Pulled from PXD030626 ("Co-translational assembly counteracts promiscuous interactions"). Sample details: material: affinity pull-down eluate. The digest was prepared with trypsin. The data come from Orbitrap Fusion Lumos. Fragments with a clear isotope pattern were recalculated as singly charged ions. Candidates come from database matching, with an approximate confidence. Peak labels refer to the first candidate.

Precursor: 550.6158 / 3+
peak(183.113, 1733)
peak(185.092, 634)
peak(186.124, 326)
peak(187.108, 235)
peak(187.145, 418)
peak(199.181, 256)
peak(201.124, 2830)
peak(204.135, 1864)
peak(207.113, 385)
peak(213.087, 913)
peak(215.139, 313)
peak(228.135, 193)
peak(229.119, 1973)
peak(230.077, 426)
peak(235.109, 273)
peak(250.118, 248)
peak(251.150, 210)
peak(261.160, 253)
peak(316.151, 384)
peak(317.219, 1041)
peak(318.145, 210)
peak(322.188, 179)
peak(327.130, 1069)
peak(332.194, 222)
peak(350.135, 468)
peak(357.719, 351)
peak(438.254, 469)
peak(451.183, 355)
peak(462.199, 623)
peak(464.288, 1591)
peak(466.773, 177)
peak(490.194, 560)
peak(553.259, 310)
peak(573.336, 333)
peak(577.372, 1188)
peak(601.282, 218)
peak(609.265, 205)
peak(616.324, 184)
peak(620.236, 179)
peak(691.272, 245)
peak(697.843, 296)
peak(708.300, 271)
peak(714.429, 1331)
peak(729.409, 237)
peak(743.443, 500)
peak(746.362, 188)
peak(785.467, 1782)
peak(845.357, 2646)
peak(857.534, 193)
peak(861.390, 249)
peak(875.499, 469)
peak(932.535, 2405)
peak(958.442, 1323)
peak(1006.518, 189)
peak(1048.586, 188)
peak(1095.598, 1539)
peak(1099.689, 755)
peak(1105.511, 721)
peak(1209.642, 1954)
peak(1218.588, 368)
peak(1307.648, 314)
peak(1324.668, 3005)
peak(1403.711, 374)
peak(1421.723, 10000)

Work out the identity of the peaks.
| m/z | ion |
|---|---|
| 185.092 | internal DP-28 |
| 186.124 | y2-18 |
| 187.108 | y2-17 |
| 201.124 | a2 |
| 204.135 | y2 |
| 213.087 | internal DP |
| 229.119 | b2 |
| 230.077 | internal DN |
| 251.150 | internal HI |
| 261.160 | internal IF |
| 317.219 | y3 |
| 322.188 | internal AHI |
| 327.130 | internal PDN |
| 357.719 | y6^2 |
| 464.288 | y4 |
| 466.773 | y8^2 |
| 490.194 | internal PDNY |
| 577.372 | y5 |
| 708.300 | internal PDNYFA |
| 714.429 | y6 |
| 785.467 | y7 |
| 932.535 | y8 |
| 1095.598 | y9 |
| 1209.642 | y10 |
| 1307.648 | y11-17 |
| 1324.668 | y11 |
| 1403.711 | y12-18 |
| 1421.723 | y12 |

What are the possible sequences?
1) LDPDNYFAHIFLGK 0.99

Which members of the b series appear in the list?
b2.